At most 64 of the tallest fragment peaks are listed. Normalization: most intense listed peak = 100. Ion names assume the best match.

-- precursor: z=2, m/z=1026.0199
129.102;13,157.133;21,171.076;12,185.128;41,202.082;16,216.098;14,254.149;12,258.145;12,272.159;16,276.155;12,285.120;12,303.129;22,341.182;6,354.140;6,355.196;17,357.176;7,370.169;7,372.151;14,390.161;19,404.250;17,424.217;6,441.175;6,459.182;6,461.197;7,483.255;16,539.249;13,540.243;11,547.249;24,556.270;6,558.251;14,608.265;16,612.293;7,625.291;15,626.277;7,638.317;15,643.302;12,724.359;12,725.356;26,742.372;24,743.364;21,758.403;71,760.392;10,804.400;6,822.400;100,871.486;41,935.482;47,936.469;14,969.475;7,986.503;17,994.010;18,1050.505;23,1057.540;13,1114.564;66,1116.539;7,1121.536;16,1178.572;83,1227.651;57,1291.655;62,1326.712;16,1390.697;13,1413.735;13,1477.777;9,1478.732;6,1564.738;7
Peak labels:
129.102,y1-H2O
157.133,a2
185.128,b2
202.082,internal NS
216.098,internal TN
254.149,b3-H2O
258.145,y2-H2O
272.159,b3
276.155,y2
285.120,internal STN-H2O
303.129,internal STN
355.196,b4-H2O
357.176,internal LGAD
390.161,internal STNS
404.250,y3
547.249,internal PSSM[Oxidation]K
556.270,b6-H2O
638.317,y5
643.302,b7-H2O
725.356,y6
742.372,b8-H2O
743.364,b8-NH3
758.403,y7-CH4SO
760.392,b8
804.400,y7-H2O
822.400,y7
871.486,y8-CH4SO
935.482,y8
969.475,y19^2
1050.505,y9
1114.564,y11-CH4SO
1116.539,b12
1121.536,y10
1178.572,y11
1227.651,y12-CH4SO
1291.655,y12
1413.735,b15
1477.777,y14
Sequence: LASTNSSVLGADLPSSM[Oxidation]KEK (confident, 99%)
Modified residues: oxidation on M17 | Monoisotopic mass: 2050.0252 Da | Precursor mass error: +0.0 ppm | Share of listed intensity explained: 78% | Taxon: Homo sapiens | Measured neutral mass: 2050.025 Da | Order not shown by the fragments: T4-S6, S7-V8, S16-M17, E19-K20

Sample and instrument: Sample: Homo sapiens. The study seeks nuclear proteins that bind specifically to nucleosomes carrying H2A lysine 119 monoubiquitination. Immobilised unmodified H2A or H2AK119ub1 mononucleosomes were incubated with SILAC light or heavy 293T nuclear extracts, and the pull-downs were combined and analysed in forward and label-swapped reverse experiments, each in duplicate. Sample conditions: strain: HEK293T; material: nuclear extract pull-down; extract: mononucleosome pull-down, in-gel digest; bait: H2AK119ub1 mononucleosome and unmodified H2A mononucleosome mixed. The digesting enzyme was trypsin. Fragment spectra were generated by HCD and measured on Q Exactive.